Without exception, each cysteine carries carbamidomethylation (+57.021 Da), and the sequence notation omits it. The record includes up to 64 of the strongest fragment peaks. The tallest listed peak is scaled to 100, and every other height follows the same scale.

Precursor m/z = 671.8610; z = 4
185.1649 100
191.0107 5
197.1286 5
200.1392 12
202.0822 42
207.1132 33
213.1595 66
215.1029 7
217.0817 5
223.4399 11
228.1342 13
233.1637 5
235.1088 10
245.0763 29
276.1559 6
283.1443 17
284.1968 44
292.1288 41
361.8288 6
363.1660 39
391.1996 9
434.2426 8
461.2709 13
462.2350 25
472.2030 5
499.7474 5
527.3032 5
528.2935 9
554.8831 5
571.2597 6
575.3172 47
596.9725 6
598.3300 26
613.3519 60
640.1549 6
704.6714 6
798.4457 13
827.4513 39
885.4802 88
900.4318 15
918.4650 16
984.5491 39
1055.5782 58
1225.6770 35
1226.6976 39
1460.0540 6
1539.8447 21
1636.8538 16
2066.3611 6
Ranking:
1. IVAYGAVDELNSNIGLAVSSLHGKEK (0.99)
PTMs: none | Chemical formula: C118H194N32O39 | Precursor mass error: -1.2 ppm | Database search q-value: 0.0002 | Precursor neutral mass: 2683.415 Da | Order not fixed by the main ion series: I1-V2, Y4-A6, V7-E9, S12-I14, G15-L16, S20-L21, G23-K24, E25-K26
Assignments:
- 185.1649: a(2)
- 885.4802: y(8)
- 213.1595: b(2)
- 613.3519: y(12)²⁺
- 1055.5782: y(10)
- 575.3172: b(6)
- 284.1968: b(3)
- 202.0822: NS internal
- 292.1288: AYG internal
- 984.5491: y(9)
- 363.1660: AYGA internal
- 827.4513: y(16)²⁺
- 1225.6770: y(12)
- 207.1132: AY-CO internal
- 245.0763: DE internal
- 598.3300: y(5)
- 1539.8447: y(15)
- 918.4650: b(9)
- 1636.8538: y(16)-NH3
- 900.4318: b(9)-H2O
- 798.4457: y(7)
- 461.2709: y(4)
- 228.1342: LN internal
- 200.1392: LN-CO internal
- 235.1088: AY internal
- 528.2935: y(10)²⁺
- 391.1996: VAYG internal
- 434.2426: y(8)-H2O²⁺
- 215.1029: VD internal
- 276.1559: y(2)
- 472.2030: DELN internal
- 217.0817: DE-CO internal

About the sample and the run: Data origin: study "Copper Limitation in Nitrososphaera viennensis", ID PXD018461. Organism: Nitrososphaera viennensis EN76. Conditions of this sample: strain: EN76; material: cells; treatment: copper limitation (TETA chelator); time: 13 days; extract: TRIzol protein extract. Digestion protease: trypsin. Acquisition instrument: Q Exactive Plus. Peaks come from MaxQuant's processed lists, in which most multiply charged fragments are given as 1+.